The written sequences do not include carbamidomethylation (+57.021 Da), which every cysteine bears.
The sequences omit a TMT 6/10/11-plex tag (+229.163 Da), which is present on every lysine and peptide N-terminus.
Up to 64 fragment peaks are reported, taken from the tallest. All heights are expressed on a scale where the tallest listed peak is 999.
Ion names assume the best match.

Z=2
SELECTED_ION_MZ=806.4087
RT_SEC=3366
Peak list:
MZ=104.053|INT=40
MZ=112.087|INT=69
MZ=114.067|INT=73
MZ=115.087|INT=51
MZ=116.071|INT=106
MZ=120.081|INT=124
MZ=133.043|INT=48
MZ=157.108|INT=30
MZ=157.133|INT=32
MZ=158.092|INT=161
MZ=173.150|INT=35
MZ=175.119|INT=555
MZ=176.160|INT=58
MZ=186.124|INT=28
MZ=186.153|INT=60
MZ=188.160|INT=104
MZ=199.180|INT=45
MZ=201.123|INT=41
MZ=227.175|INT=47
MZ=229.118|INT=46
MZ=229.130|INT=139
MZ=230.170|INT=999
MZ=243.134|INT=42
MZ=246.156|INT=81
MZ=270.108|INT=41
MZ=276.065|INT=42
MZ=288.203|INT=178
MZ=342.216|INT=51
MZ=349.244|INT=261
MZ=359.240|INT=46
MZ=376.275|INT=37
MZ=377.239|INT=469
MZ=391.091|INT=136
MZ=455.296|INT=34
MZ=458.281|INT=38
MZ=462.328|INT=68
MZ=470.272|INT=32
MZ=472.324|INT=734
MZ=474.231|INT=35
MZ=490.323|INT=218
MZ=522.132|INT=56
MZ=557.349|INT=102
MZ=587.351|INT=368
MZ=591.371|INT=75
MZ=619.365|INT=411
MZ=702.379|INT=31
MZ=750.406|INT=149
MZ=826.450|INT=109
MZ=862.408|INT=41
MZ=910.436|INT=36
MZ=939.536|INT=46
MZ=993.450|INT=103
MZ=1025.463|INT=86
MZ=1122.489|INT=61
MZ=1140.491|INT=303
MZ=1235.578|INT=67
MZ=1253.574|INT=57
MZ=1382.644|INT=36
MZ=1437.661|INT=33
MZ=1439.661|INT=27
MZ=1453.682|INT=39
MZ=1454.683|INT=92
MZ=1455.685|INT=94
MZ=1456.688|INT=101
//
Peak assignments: 175.119 = y1, 246.156 = y2, 359.240 = y3, 472.324 = y4, 587.351 = y5, 702.379 = y6, 862.408 = y7, 993.450 = y8, 1122.489 = y9, 1235.578 = y10, 377.239 = b1, 490.323 = b2, 619.365 = b3, 750.406 = b4, 910.436 = b5, 1025.463 = b6, 1140.491 = b7, 1253.574 = b8, 157.108 = y1-H2O, 158.092 = y1-NH3, 229.130 = y2-NH3, 342.216 = y3-NH3, 455.296 = y4-NH3, 349.244 = a1, 462.328 = a2, 591.371 = a3, 199.180 = int. LL-CO, 201.123 = int. DL-CO, 227.175 = int. LL, 229.118 = int. DL, 243.134 = int. LE, 276.065 = int. CD, 391.091 = int. CDD, 522.132 = int. MCDD, 104.053 = M immonium, 112.087 = R-NH3 immonium, 120.081 = F immonium, 133.043 = C(cam) immonium, 230.170 = cleaved tag
Likeliest peptide: FLEMCDDLLAR
Est. probability: 0.99
Chemical formula: C67[13C]4H115N16[15N]O21S2; Theoretical neutral mass: 1610.7999 Da; Precursor mass error: +1.8 ppm; Explained intensity: 80%; Protein: Heat shock 70 kDa protein 4 (Hspa4, Q61316); Location: 306-316; Organism: Mus musculus; Order not shown by the fragments: none

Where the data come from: Organism of origin: Mus musculus. The sample: strain: C57BL/6 background; material: tibialis anterior muscle; health: mixed: healthy and Duchenne muscular dystrophy models; time: 80 weeks of age; multiplexed genotypes: wild type, mdx, mdx52 (3 mice each); fraction: IEF fraction 18. Cleavage enzyme: trypsin. These are HCD spectra acquired on Q Exactive.